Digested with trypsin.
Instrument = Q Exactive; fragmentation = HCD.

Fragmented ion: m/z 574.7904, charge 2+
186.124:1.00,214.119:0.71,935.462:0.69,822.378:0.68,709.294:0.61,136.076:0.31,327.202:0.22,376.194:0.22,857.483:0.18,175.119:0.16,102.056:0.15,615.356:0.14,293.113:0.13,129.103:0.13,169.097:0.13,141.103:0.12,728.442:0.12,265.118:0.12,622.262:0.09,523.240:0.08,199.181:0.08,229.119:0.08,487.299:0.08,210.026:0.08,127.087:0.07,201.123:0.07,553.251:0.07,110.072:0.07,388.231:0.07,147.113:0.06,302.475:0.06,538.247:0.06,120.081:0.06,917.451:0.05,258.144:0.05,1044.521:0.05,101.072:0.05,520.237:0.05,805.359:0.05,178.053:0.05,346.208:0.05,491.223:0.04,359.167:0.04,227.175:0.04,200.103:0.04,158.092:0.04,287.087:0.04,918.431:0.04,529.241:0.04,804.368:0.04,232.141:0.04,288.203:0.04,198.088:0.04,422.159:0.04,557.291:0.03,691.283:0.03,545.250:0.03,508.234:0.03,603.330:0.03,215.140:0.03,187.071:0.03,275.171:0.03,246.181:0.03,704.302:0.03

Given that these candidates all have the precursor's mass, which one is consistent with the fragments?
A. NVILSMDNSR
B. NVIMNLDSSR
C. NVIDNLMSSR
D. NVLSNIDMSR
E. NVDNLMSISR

Answer: A
For the b and y ions, the match counts are 9 for A, 5 for B, 5 for C, 5 for D and 3 for E.

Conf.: 99%
Identified fragments: y1-NH3 at 158.092 | y1 at 175.119 | a2 at 186.124 | internal IL-CO at 199.181 | internal LS at 201.123 | b2 at 214.119 | internal IL at 227.175 | b3 at 327.202 | y3-NH3 at 359.167 | y3 at 376.194 | y4 at 491.223 | y5 at 622.262 | y6-H2O at 691.283 | y6 at 709.294 | y7-H2O at 804.368 | y7-NH3 at 805.359 | y7 at 822.378 | y8-H2O at 917.451 | y8-NH3 at 918.431 | y8 at 935.462